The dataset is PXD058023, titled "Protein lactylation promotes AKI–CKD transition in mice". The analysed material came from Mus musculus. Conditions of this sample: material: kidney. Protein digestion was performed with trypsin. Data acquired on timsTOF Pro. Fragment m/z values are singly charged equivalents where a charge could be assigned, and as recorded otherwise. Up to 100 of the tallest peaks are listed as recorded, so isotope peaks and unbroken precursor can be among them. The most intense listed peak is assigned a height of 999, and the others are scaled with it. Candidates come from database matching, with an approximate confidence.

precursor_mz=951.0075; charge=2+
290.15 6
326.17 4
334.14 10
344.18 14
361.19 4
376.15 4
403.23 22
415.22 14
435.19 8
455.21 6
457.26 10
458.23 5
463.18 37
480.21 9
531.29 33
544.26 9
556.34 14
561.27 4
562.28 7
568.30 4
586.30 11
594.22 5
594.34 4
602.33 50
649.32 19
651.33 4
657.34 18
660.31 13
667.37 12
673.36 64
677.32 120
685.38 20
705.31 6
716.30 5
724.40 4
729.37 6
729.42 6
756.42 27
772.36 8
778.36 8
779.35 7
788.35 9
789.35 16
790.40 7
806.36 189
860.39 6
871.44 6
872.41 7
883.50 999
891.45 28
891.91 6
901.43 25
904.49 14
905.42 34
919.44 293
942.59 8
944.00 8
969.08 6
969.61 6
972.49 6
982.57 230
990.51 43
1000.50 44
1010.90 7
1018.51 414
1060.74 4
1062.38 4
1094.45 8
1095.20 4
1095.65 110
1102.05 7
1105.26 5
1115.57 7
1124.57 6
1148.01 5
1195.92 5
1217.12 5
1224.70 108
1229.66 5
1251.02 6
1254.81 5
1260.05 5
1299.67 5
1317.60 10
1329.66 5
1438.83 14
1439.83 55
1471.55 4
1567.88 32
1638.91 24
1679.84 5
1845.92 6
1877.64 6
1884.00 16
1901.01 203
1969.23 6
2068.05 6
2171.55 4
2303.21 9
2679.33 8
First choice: DFAEK[hydroxyisobutyryl]ELVPIAAQLDR (90%)
Modified residues: hydroxyisobutyrylation on K5
Theoretical neutral mass: 1899.9942 Da
Precursor mass error: +3.3 ppm
Intensity explained: 85%
Cleavages seen: 13 of 15
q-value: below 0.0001
Source protein: Short-chain specific acyl-CoA dehydrogenase, mitochondrial (Acads, Q07417)
Position in protein: 47-62
Taxon: Mus musculus
Observed mass: 1900.000 Da
Peak identities: 883.50 -> y8 | 1018.51 -> b8 | 919.44 -> b7 | 982.57 -> y9 | 1901.01 -> parent | 806.36 -> b6 | 677.32 -> b5 | 1095.65 -> y10 | 1224.70 -> y11 | 673.36 -> y6 | 602.33 -> y5 | 1000.50 -> b8-18 | 990.51 -> a8 | 463.18 -> b4 | 531.29 -> y4 | 1567.88 -> y13 | 891.45 -> a7 | 901.43 -> b7-18 | 1638.91 -> y14 | 403.23 -> y3 | 649.32 -> a5 | 1438.83 -> y12 | 556.34 -> internal K[hydroxyisobutyryl]ELV | 415.22 -> internal AEK[hydroxyisobutyryl] | 344.18 -> internal EK[hydroxyisobutyryl] | 334.14 -> b3 | 457.26 -> internal K[hydroxyisobutyryl]EL | 788.35 -> b6-18 | 544.26 -> internal AEK[hydroxyisobutyryl]E | 778.36 -> a6 | 435.19 -> a4 | 1115.57 -> b9 | 290.15 -> y2